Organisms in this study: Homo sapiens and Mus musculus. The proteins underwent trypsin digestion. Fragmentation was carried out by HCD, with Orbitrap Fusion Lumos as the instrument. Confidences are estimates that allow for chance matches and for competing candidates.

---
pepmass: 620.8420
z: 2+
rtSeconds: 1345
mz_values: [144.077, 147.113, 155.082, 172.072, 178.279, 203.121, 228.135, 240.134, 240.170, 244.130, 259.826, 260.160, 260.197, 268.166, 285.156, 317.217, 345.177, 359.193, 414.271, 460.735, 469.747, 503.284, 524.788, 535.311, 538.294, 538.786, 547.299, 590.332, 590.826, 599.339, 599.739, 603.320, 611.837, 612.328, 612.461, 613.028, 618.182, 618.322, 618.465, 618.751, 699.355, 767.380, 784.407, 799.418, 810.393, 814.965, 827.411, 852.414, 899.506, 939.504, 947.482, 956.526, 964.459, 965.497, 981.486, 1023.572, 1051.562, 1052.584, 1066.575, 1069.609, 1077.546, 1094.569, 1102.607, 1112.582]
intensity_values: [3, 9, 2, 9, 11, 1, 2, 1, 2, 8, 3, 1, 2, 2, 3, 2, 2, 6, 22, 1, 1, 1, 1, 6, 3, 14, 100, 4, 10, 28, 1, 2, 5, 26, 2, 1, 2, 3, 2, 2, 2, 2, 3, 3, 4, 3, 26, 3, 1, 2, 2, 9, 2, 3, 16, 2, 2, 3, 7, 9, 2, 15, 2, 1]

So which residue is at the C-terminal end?
K, that is, lysine.

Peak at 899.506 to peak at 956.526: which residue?
Difference 57.020, in line with glycine (G) (residue mass 57.021).

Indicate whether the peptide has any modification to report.
Yes. Modification list: carbamylation on the N-terminus.

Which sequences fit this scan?
[+43.0058]-QLGNRSQPGIK
Estimated confidence: 90%

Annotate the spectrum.
ion	m/z
a1	144.077
y1	147.113
PG internal	155.082
b1	172.072
y2	260.197
PGI internal	268.166
b2	285.156
y3	317.217
y4	414.271
y10 2+	535.311
b10-H2O 2+	538.786
precursor-H2O 2+	611.837
b6	699.355
a7	799.418
b7-NH3	810.393
b7	827.411
y8	899.506
y9-NH3	939.504
y9	956.526
b9-NH3	964.459
b9	981.486
y10-NH3	1052.584
a10	1066.575
y10	1069.609
b10-NH3	1077.546
b10	1094.569

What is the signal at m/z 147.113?
The peak at m/z 147.113 is y1: the last residue (K), charge 1+.

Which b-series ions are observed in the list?
b1, b2, b6, b7, b9 and b10.

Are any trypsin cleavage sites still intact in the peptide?
1, namely after R5.

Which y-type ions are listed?
y1, y2, y3, y4, y8, y9 and y10.